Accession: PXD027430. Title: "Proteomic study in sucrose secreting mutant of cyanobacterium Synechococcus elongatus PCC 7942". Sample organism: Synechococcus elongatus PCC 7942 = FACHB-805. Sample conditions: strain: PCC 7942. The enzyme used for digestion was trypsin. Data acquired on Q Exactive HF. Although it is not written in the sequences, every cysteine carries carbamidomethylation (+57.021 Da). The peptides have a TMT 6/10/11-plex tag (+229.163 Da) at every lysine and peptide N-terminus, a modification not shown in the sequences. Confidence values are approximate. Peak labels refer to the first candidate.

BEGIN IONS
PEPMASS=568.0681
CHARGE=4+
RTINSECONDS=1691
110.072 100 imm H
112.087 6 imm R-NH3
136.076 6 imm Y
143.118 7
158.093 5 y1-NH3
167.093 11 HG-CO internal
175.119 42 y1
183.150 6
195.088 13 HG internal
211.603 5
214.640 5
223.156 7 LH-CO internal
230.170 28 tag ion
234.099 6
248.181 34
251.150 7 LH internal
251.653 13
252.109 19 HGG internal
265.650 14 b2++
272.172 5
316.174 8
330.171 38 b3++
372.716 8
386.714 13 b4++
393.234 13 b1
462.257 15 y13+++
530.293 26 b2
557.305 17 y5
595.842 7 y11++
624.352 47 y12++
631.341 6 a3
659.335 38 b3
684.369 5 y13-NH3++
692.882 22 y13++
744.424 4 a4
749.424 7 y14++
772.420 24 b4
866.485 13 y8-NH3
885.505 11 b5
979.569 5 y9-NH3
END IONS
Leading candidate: YHELLHGGHIGLRPGVER (prob. 99%)
Modified residues: only the fixed ones
Explained intensity: 85%
Protein: HAD-superfamily hydrolase subfamily IA, variant 3 (Synpcc7942_1885, Q31M04)
Taxon: Synechococcus elongatus
Measured neutral mass: 2268.243 Da
Order not shown by the fragments: G8-R13, P14-E17